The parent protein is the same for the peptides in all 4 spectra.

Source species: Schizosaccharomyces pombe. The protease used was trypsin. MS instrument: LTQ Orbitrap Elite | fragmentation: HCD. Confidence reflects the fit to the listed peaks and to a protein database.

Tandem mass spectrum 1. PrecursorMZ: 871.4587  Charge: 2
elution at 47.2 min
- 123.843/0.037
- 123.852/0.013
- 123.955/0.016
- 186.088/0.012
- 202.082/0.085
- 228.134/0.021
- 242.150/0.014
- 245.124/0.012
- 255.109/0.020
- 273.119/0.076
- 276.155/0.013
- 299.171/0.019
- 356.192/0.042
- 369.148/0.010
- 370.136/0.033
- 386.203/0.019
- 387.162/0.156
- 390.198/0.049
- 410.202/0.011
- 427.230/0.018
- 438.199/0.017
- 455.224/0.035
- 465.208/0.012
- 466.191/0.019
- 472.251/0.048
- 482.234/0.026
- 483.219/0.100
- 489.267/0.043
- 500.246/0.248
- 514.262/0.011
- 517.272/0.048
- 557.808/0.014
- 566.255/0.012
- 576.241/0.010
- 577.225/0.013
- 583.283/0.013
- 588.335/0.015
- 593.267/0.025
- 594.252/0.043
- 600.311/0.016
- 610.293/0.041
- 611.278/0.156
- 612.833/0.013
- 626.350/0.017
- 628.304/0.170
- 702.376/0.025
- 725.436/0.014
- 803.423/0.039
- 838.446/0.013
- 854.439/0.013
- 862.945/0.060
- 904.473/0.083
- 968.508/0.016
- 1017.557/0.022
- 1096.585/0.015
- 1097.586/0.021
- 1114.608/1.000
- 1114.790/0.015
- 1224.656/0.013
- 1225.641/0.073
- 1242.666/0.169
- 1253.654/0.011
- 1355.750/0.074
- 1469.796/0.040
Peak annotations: 276.16 (y2), 390.20 (y3), 489.27 (y4), 588.34 (y5), 702.38 (y6), 803.42 (y7), 904.47 (y8), 1017.56 (y9), 1114.61 (y10), 557.81 (y10++), 1242.67 (y11), 1355.75 (y12), 1469.80 (y13), 202.08 (b2), 273.12 (b3), 387.16 (b4), 500.25 (b5), 628.30 (b6), 838.45 (b8), 1253.65 (b12), 1097.59 (y10-NH3), 1224.66 (y11-H2O), 1225.64 (y11-NH3), 612.83 (y11-H2O++), 255.11 (b3-H2O), 369.15 (b4-H2O), 370.14 (b4-NH3), 482.23 (b5-H2O), 483.22 (b5-NH3), 610.29 (b6-H2O), 611.28 (b6-NH3), 245.12 (a3), 472.25 (a5), 600.31 (a6), 862.95 (prec-NH3++), 186.09 (int. AN), 228.13 (int. NL), 242.15 (int. LQ), 299.17 (int. ANL), 356.19 (int. NLQ), 386.20 (int. SANL), 427.23 (int. ANLQ), 626.35 (int. PITTNV)
Proposed peptide: NSANLQPITTNVVNEK
Estimated probability: 99%

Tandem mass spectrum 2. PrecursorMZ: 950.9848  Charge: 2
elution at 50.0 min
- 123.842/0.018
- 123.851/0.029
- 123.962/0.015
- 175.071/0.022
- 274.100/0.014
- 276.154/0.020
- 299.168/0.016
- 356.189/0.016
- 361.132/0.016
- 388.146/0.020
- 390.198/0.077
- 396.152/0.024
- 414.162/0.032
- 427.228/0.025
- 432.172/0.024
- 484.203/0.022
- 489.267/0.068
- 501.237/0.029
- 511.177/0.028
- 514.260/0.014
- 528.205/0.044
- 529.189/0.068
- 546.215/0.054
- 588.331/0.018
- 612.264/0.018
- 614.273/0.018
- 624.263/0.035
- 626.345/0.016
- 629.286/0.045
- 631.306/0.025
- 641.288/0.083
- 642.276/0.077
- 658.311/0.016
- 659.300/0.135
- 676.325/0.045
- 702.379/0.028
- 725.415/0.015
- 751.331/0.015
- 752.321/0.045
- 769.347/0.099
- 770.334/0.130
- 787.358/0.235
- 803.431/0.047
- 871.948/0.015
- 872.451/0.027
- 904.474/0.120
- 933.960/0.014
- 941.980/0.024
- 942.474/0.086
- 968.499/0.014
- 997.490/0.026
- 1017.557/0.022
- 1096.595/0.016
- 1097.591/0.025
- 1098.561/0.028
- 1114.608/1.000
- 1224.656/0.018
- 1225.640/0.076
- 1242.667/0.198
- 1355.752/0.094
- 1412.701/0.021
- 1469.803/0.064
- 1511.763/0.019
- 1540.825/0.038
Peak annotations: 276.15 (y2), 390.20 (y3), 489.27 (y4), 588.33 (y5), 702.38 (y6), 803.43 (y7), 904.47 (y8), 1017.56 (y9), 1114.61 (y10), 1242.67 (y11), 1355.75 (y12), 1469.80 (y13), 1540.83 (y14), 871.95 (y16++), 274.10 (b3), 361.13 (b4), 432.17 (b5), 546.22 (b6), 659.30 (b7), 787.36 (b8), 997.49 (b10), 1412.70 (b14), 1511.76 (b15), 1096.60 (y10-H2O), 1097.59 (y10-NH3), 1224.66 (y11-H2O), 1225.64 (y11-NH3), 414.16 (b5-H2O), 528.21 (b6-H2O), 529.19 (b6-NH3), 641.29 (b7-H2O), 642.28 (b7-NH3), 769.35 (b8-H2O), 770.33 (b8-NH3), 631.31 (a7), 941.98 (prec-H2O++), 942.47 (prec-NH3++), 388.15 (int. N[Deamidated]SAN), 427.23 (int. ANLQ), 872.45 (y16++ isotope)
Proposed peptide: SAN[Deamidated]SANLQPITTNVVNEK
Estimated probability: 98%

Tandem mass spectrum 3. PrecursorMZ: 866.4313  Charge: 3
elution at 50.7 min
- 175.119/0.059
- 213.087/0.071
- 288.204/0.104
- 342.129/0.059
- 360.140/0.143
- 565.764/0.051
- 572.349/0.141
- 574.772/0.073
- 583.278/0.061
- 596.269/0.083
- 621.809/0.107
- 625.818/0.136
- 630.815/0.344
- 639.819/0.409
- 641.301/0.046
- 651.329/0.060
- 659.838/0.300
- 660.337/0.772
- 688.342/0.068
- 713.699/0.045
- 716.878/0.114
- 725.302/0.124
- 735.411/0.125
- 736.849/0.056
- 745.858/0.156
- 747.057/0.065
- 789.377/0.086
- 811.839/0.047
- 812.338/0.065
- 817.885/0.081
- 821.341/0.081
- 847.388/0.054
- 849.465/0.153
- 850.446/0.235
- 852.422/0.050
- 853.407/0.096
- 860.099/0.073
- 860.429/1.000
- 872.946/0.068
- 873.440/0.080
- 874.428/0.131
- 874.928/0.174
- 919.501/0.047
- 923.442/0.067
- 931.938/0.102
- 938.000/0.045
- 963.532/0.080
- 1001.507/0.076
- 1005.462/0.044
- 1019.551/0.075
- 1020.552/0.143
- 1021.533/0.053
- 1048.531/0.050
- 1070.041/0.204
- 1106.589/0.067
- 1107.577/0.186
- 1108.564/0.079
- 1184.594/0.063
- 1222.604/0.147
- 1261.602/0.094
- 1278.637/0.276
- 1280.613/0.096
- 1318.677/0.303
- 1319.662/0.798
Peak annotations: 175.12 (y1), 288.20 (y2), 572.35 (y5), 735.41 (y6), 850.45 (y7), 963.53 (y8), 1020.55 (y9), 1107.58 (y10), 1222.60 (y11), 1319.66 (y12), 660.34 (y12++), 716.88 (y13++), 872.95 (y16++), 1001.51 (y18++), 1070.04 (y19++), 360.14 (b3), 596.27 (b5), 725.30 (b6), 853.41 (b7), 583.28 (b10++), 1278.64 (b11), 639.82 (b11++), 688.34 (b12++), 745.86 (b13++), 789.38 (b14++), 817.89 (b15++), 874.43 (b16++), 931.94 (b17++), 651.33 (y12-H2O++), 213.09 (b2-H2O), 342.13 (b3-H2O), 574.77 (b10-NH3++), 1261.60 (b11-NH3), 630.82 (b11-H2O++), 736.85 (b13-H2O++), 923.44 (b17-NH3++), 860.43 (prec-H2O+++), 873.44 (y16++ isotope), 874.93 (b16++ isotope)
Proposed peptide: ETEVHEKPSQLPDSGLN[Deamidated]YGLNIR
Estimated probability: 98%

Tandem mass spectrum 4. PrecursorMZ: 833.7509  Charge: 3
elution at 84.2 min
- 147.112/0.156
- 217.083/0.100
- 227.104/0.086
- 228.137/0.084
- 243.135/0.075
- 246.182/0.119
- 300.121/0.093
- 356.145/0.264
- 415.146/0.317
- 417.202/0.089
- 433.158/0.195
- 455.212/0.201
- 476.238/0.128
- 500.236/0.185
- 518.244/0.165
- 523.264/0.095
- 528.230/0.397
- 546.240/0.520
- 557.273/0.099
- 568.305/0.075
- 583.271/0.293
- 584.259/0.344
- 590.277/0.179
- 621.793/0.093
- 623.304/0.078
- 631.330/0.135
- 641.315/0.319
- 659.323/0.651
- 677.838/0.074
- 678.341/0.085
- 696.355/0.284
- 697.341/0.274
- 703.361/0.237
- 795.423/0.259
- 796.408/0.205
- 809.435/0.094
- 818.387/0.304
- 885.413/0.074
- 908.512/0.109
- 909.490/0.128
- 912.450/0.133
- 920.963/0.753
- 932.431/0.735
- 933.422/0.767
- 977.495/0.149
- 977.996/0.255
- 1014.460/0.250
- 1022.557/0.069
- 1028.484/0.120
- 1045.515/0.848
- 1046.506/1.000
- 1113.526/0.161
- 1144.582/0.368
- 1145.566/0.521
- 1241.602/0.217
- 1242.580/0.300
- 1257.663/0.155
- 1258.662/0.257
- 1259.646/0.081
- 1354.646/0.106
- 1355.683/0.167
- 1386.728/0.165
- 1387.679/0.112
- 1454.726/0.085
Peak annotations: 147.11 (y1), 246.18 (y2), 476.24 (y4), 590.28 (y5), 703.36 (y6), 818.39 (y7), 932.43 (y8), 1045.52 (y9), 523.26 (y9++), 1144.58 (y10), 1257.66 (y11), 1386.73 (y12), 920.96 (y16++), 977.50 (y17++), 217.08 (b2), 433.16 (b4), 546.24 (b5), 659.32 (b6), 885.41 (b8), 1014.46 (b9), 1113.53 (b10), 1242.58 (b11), 1454.73 (b13), 1028.48 (y9-NH3), 912.45 (y16-NH3++), 300.12 (b3-H2O), 415.15 (b4-H2O), 528.23 (b5-H2O), 641.32 (b6-H2O), 518.24 (a5), 631.33 (a6), 227.10 (int. PE), 243.14 (int. Q[Deamidated]L), 356.15 (int. PEE), 455.21 (int. PEEV), 584.26 (int. PEEVQ[Deamidated]), 697.34 (int. PEEVQ[Deamidated]L), 978.00 (y17++ isotope)
Proposed peptide: ESTDILPEEVQ[Deamidated]LVLNDLNDDVK
Estimated probability: 98%

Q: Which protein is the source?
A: Pre-mRNA-splicing factor cwf28 (cwf28, O43031).

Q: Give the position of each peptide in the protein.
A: ETEVHEKPSQLPDSGLNYGLNIR (76-98), ESTDILPEEVQLVLNDLNDDVK (130-151), SANSANLQPITTNVVNEK (152-169), NSANLQPITTNVVNEK (154-169).

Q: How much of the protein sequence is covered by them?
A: In residues: 63 of 381, or 17%.